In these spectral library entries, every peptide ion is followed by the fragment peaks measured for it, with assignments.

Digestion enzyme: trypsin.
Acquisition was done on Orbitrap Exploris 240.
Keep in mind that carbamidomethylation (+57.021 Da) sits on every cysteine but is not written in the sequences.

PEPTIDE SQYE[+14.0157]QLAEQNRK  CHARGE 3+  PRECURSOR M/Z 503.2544
	115.022  51
	116.071  165
	129.066  45
	129.102  80 [y1-H2O]
	136.076  372 [Y immonium]
	143.082  48
	149.045  46
	154.050  52
	157.134  42
	160.043  77
	161.092  40
	164.034  106
	167.056  308
	168.077  43
	171.077  56
	175.119  99
	181.061  333
	182.690  312
	182.700  999
	186.087  85
	187.144  111
	188.103  44 [a2]
	189.087  53
	193.134  74
	197.129  43
	199.072  110 [b2-NH3]
	199.181  45
	201.088  44
	202.086  145
	210.025  52
	214.155  71
	215.139  67
	216.087  70
	216.098  548 [b2]
	217.082  105
	239.094  68
	240.098  104
	242.150  52
	247.108  90
	251.053  54
	252.055  54
	254.114  120
	272.124  102
	279.134  447
	281.052  44
	298.104  43
	299.062  711
	299.171  305
	302.241  71
	307.128  311
	328.678  54 [y5-H2O^2]
	344.975  157
	353.218  46
	359.028  130
	367.197  45
	379.162  56 [b3]
	380.230  78
	394.745  59
	415.036  222
	417.222  71
	417.257  124 [y3]
	418.160  115
	420.721  48
	429.744  65 [y7^2]
	435.187  156 [internal-QYE[+14.0157]]
	476.254  57
	484.767  67 [y8-H2O^2]
	485.262  221 [y8-NH3^2]
	493.772  103 [y8^2]
	522.220  41 [b4]
	528.290  79 [y4-NH3]
	545.316  328 [y4]
	546.263  88
	547.783  75
	548.273  53 [internal-YE[+14.0157]QL]
	549.289  54
	556.298  124 [y9-H2O^2]
	565.302  115 [y9^2]
	586.214  40
	617.301  126
	638.289  69
	646.834  219 [y10^2]
	650.261  50
	656.349  56 [y5-H2O]
	657.334  94 [y5-NH3]
	674.358  435 [y5]
	702.349  120 [y11-NH3^2]
	709.329  41
	728.365  79 [y6-NH3]
	730.384  96
	745.395  894 [y6]
	771.457  75
	779.298  99
	841.455  98 [y7-NH3]
	858.480  536 [y7]
	952.486  42
	968.528  42 [y8-H2O]
	969.511  136 [y8-NH3]
	986.539  400 [y8]
	1129.596  47 [y9]
ID confidence: high

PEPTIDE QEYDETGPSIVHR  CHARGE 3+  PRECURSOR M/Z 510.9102
	110.071  151 [H immonium]
	116.071  304
	124.748  79
	136.076  999 [Y immonium]
	157.097  121 [internal-PS-CO]
	175.119  495 [y1]
	185.092  127 [internal-PS]
	195.077  96
	199.180  143
	201.122  84 [internal-SI]
	212.103  142
	213.087  200 [internal-ET-H2O]
	214.129  89
	230.113  112 [a2]
	231.097  165 [internal-ET]
	237.135  209 [internal-VH]
	240.098  123 [b2-H2O]
	248.727  71
	251.103  73 [internal-YD-CO]
	258.108  83 [b2]
	263.769  85
	279.097  253 [internal-YD]
	286.133  83
	286.227  81
	302.219  169
	311.183  596
	312.177  218 [y2]
	339.965  75
	354.711  194 [y6^2]
	374.215  89 [y7-H2O^2]
	403.161  138 [b3-H2O]
	411.245  663 [y3]
	436.262  93
	483.304  100
	518.191  367 [b4-H2O]
	524.330  365 [y4]
	561.304  84
	597.195  99
	611.361  777 [y5]
	621.347  120
	690.402  139 [y6-H2O]
	696.473  289
	708.416  530 [y6]
	765.437  549 [y7]
	786.300  79
	787.285  112
	805.303  230 [b7-H2O]
	852.466  322
	971.378  85
	1176.543  88
	1317.455  84
ID confidence: high

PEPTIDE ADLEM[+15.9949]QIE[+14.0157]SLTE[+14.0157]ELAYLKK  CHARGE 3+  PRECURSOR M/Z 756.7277
	114.128  71
	116.071  521
	120.081  165
	126.690  76
	129.102  634 [y1-H2O]
	130.087  128 [y1-NH3]
	136.076  251 [Y immonium]
	141.066  220
	143.118  223
	147.113  178 [y1]
	159.077  245 [a2]
	165.069  135
	167.082  105
	173.128  114
	175.120  79
	178.053  112
	187.071  252 [b2]
	195.076  93
	197.128  76
	201.123  320
	212.103  93
	213.088  130
	214.155  110
	215.139  273
	217.119  142
	229.118  130
	229.155  100
	231.097  71
	242.150  89
	242.186  224
	243.134  286
	245.113  168
	254.150  158
	256.202  415
	257.150  85
	259.074  279
	263.139  999
	272.160  83 [a3]
	275.207  370 [y2]
	276.101  345
	277.085  135
	279.133  290
	282.143  75 [b3-H2O]
	284.161  110
	284.197  83
	300.155  361 [b3]
	302.216  113
	316.115  72
	323.135  103
	326.171  140 [internal-IE[+14.0157]S-H2O]
	344.182  72 [internal-IE[+14.0157]S]
	348.191  194 [internal-LAY]
	374.157  89 [internal-TE[+14.0157]E]
	383.192  72
	385.209  77 [internal-QIE[+14.0157]]
	387.134  380 [internal-EM[+15.9949]Q-H2O]
	388.292  211 [y3]
	389.184  328 [internal-M[+15.9949]QI]
	405.144  139 [internal-EM[+15.9949]Q]
	429.197  140 [b4]
	469.277  137
	472.222  105
	498.250  72
	500.218  152
	512.235  93 [b5-CH4SO]
	518.231  136 [internal-LEM[+15.9949]Q]
	532.245  91 [internal-M[+15.9949]QIE[+14.0157]]
	551.356  529 [y4]
	554.818  82 [y9^2]
	576.235  116 [b5]
	620.294  102
	622.393  522 [y5]
	631.312  134
	669.349  71
	691.520  196
	691.596  143
	704.293  152 [b6]
	726.403  123 [y12^2]
	735.476  512 [y6]
	747.437  74
	817.373  94 [b7]
	834.464  259
	838.466  168 [y14-NH3^2]
	846.978  76 [y14^2]
	864.518  646 [y7]
	920.992  117
	933.538  382
	960.429  90 [b8]
	1007.579  560 [y8]
	1046.620  198
	1094.600  105
	1108.624  778 [y9]
	1221.704  226 [y10]
	1231.699  622
	1294.728  118
	1308.738  472 [y11]
	1310.730  134
	1433.779  115 [y12-H2O]
	1451.800  579 [y12]
	1564.873  135 [y13]
ID confidence: high

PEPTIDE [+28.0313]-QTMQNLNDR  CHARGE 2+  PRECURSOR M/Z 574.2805
	111.208  24
	112.087  47 [R-NH3 immonium]
	112.270  22
	117.151  21
	128.107  134
	141.066  22
	155.118  43
	158.092  45 [y1-NH3]
	167.082  239
	169.921  23
	173.128  263
	175.119  374 [y1]
	182.198  258
	182.208  744
	183.113  82
	184.108  45
	185.092  299
	195.076  47
	201.123  157
	212.103  61
	222.124  41
	249.122  42
	266.150  120
	273.119  34 [y2-NH3]
	283.176  27
	284.160  34
	290.146  62 [y2]
	292.093  22
	295.139  31
	301.187  50
	309.118  38
	354.967  24
	385.183  40
	387.160  35 [y3-NH3]
	401.856  23
	404.189  133 [y3]
	404.683  66
	413.197  55
	421.709  70
	429.245  64
	447.090  28
	454.714  232
	463.228  999
	472.233  55
	477.228  28
	495.738  44
	504.249  212
	512.760  195
	517.272  332 [y4]
	521.768  111
	526.259  38
	541.399  29
	597.262  72
	614.289  157 [y5-NH3]
	631.314  190 [y5]
	641.299  27
	725.319  28
	740.327  63
	741.361  33 [y6-H2O]
	742.273  48
	742.348  875 [y6-NH3]
	743.417  36
	751.334  26
	759.375  300 [y6]
	769.358  188
	808.356  61
	825.384  675
	842.410  63
	870.401  68
	908.423  105
	925.450  109
	926.442  50
	943.458  70
	953.445  50
	971.450  39
	1047.911  25
ID confidence: high